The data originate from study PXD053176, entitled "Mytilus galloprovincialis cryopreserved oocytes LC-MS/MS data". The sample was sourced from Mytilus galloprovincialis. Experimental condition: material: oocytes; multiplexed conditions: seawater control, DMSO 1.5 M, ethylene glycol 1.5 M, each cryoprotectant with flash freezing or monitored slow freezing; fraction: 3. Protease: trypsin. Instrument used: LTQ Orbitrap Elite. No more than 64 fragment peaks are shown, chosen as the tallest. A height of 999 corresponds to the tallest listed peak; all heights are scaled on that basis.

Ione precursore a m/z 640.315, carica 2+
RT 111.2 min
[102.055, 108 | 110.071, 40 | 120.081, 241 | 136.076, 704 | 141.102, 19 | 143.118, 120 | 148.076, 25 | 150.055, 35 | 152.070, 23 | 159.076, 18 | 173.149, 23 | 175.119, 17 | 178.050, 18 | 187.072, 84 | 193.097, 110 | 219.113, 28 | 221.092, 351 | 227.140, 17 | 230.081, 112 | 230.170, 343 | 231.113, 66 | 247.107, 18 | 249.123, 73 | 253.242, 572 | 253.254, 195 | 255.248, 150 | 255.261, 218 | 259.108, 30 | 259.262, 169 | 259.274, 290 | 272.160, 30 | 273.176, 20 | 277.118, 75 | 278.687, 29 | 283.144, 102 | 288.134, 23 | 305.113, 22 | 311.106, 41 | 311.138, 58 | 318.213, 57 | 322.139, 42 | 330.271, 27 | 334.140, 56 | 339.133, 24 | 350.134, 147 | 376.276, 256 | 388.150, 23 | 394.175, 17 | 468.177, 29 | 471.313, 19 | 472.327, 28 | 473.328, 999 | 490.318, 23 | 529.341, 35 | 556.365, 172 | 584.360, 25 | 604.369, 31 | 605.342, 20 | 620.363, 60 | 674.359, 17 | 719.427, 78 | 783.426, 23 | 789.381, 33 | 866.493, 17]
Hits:
1. YGEFYM(+15.99)PK(+229.16) [99%]
Formula: C58[13C]4H87N10[15N]O16S | Calculated monoisotopic mass: 1278.6158 Da | Explained intensity: 61% | Bond coverage: 6 of 7 | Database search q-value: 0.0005 | Protein's organism: Mytilus galloprovincialis | Order not shown by the fragments: Y1-G2
What each peak is: 473.33 -> y_2, 136.08 -> Imm-Y, 221.09 -> b_2, 230.17 -> cleaved tag, 376.28 -> y_1, 120.08 -> Imm-F, 556.37 -> y_3-CH4SO, 350.13 -> b_3, 193.10 -> a_2, 102.06 -> Imm-E, 283.14 -> FY-CO internal, 187.07 -> GE internal, 719.43 -> y_4-CH4SO, 277.12 -> EF internal, 249.12 -> EF-CO internal, 620.36 -> y_3, 311.14 -> FY internal, 334.14 -> GEF internal, 322.14 -> a_3, 311.11 -> YM(+15.99) internal, 259.11 -> EF-H2O internal, 783.43 -> y_4, 159.08 -> GE-CO internal, 866.49 -> y_5-CH4SO